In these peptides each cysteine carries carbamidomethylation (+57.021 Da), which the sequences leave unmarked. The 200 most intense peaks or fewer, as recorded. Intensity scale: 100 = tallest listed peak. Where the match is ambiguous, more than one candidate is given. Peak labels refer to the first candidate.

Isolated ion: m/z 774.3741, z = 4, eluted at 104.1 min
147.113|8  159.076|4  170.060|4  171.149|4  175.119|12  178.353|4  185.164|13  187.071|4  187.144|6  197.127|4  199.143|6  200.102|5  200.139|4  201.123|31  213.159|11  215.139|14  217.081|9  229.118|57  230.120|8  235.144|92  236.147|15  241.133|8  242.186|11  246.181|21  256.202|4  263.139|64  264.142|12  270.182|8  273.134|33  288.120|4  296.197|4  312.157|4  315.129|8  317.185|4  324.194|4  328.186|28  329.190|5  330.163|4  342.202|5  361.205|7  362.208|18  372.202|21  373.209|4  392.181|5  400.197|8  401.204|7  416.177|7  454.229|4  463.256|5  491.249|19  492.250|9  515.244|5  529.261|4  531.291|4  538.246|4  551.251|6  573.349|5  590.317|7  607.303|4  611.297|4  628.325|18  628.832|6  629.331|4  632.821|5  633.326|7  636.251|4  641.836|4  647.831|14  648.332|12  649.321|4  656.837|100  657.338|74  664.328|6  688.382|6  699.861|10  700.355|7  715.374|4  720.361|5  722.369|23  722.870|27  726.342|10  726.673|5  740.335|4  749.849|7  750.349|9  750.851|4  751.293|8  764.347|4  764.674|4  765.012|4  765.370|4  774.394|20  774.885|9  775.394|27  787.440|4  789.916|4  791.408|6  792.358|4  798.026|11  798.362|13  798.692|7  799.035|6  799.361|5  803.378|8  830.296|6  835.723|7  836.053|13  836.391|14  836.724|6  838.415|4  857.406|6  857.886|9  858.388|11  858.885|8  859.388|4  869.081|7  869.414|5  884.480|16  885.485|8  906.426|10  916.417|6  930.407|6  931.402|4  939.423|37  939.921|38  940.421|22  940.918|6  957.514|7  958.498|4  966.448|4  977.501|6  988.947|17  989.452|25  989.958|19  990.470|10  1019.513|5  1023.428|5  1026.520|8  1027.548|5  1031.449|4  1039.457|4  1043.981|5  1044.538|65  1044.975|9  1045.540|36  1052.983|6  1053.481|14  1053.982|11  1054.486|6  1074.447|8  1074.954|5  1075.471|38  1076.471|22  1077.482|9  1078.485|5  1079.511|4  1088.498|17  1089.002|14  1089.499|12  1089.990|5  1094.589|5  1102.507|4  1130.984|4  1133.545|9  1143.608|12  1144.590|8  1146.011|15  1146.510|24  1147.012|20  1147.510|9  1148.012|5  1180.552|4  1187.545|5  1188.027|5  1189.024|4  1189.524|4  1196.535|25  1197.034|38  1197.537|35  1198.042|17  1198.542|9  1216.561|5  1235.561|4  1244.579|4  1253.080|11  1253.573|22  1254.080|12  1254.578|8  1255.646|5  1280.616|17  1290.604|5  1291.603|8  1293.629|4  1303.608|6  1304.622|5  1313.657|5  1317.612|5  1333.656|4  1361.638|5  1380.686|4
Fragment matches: y1 at 147.113; y2 at 246.181; y3 at 361.205; y6 at 751.293; y9 at 1075.471; y9^2+ at 538.246; y11 at 1290.604; y12 at 1361.638; y13^2+ at 749.849; y15^2+ at 857.886; y16^2+ at 939.423; y17^2+ at 988.947; y18^2+ at 1052.983; y19^2+ at 1088.498; y20^2+ at 1146.011; y20^3+ at 764.347; y21^2+ at 1196.535; y21^3+ at 798.026; y22^2+ at 1253.080; y22^3+ at 835.723; b2 at 263.139; b3 at 362.208; b4 at 491.249; b5 at 590.317; b12 at 1380.686; y16-18^2+ at 930.407; y18-18^2+ at 1043.981; y21-18^2+ at 1187.545; y21-17^2+ at 1188.027; y22-17^2+ at 1244.579; a2 at 235.144; a4 at 463.256; internal TDA at 288.120; internal LTD-18 at 312.157; internal DAQ at 315.129; internal EVL-18 at 324.194; internal VVE at 328.186; internal LTD at 330.163; internal EVL at 342.202; internal LTDA at 401.204; internal TDAQ at 416.177; a2 isotope at 236.147; b2 isotope at 264.142; internal VVE isotope at 329.190; b4 isotope at 492.250; y13^2+ isotope at 750.349; y13^2+ 2nd isotope at 750.851; y20^3+ isotope at 764.674; y20^3+ 2nd isotope at 765.012; y21^3+ isotope at 798.362; y21^3+ 2nd isotope at 798.692; y22^3+ isotope at 836.053; y22^3+ 2nd isotope at 836.391; y22^3+ 3rd isotope at 836.724; y15^2+ isotope at 858.388; y15^2+ 2nd isotope at 858.885; y15^2+ 3rd isotope at 859.388; y16^2+ isotope at 939.921; y16^2+ 2nd isotope at 940.421; y16^2+ 3rd isotope at 940.918; y17^2+ isotope at 989.452; y17^2+ 2nd isotope at 989.958; y18^2+ isotope at 1053.481; y18^2+ 2nd isotope at 1053.982; y18^2+ 3rd isotope at 1054.486; y9 isotope at 1076.471; y9 2nd isotope at 1077.482; y9 3rd isotope at 1078.485; y19^2+ isotope at 1089.002; y19^2+ 2nd isotope at 1089.499; y20^2+ isotope at 1146.510; y20^2+ 2nd isotope at 1147.012; y20^2+ 3rd isotope at 1147.510; y21^2+ isotope at 1197.034; y21^2+ 2nd isotope at 1197.537; y21^2+ 3rd isotope at 1198.042; y22^2+ isotope at 1253.573; y22^2+ 2nd isotope at 1254.080; y22^2+ 3rd isotope at 1254.578
Interpretation: YVVEVLTDAQVYSEHASKPNIDCDDVK (confidence 0.99)
Elemental formula: C134H208N34O48S | Mass error: +2.3 ppm | Backbone bonds with an ion: 19 of 26 | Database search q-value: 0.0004 | Protein match: Transcription initiation factor TFIID subunit 9 (TAF9, Q9SYH2) | Residues: 43-69 | Protein's organism: Arabidopsis thaliana | Residues the ladder does not order: Y1-V2, S13-E14, S17-K18, P19-I21, D22-D24

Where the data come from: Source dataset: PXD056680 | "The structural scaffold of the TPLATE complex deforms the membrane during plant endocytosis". Sample from Arabidopsis thaliana. The digest was prepared with trypsin.